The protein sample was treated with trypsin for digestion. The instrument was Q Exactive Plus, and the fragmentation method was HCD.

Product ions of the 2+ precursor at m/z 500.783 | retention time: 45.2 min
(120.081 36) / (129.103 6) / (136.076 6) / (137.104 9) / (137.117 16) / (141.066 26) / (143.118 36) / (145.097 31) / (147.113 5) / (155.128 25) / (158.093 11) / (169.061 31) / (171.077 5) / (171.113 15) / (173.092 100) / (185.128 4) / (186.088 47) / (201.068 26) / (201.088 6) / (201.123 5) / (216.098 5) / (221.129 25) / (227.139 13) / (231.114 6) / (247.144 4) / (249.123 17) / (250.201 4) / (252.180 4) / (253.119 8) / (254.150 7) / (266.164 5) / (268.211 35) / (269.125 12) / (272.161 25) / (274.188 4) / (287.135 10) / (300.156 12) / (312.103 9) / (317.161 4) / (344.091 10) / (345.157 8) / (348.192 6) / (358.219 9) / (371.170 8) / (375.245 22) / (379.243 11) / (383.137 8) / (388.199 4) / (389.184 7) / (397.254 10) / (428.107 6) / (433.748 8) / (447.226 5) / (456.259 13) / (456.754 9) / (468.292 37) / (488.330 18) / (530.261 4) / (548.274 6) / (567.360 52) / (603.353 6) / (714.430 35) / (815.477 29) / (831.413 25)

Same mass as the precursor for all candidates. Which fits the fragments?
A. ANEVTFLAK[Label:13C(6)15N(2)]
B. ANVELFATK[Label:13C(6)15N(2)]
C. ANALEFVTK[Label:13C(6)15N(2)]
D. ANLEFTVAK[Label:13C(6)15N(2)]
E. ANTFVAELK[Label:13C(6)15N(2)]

(E)
Looking at matched b and y ions, we get 3 for A, 3 for B, 3 for C, 3 for D and 9 for E.

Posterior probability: 99%
Assignments: imm(F) (120.081); y1-H2O (137.117); y1 (155.128); a2 (158.093); b2-NH3 (169.061); b2 (186.088); y2-H2O (250.201); y2 (268.211); b3-H2O (269.125); b3 (287.135); internal VAE (300.156); internal TFV (348.192); y3-H2O (379.243); y3 (397.254); internal FVAE (447.226); y8-H2O^2+ (456.259); y8-NH3^2+ (456.754); y4 (468.292); y5 (567.360); y6 (714.430); y7 (815.477)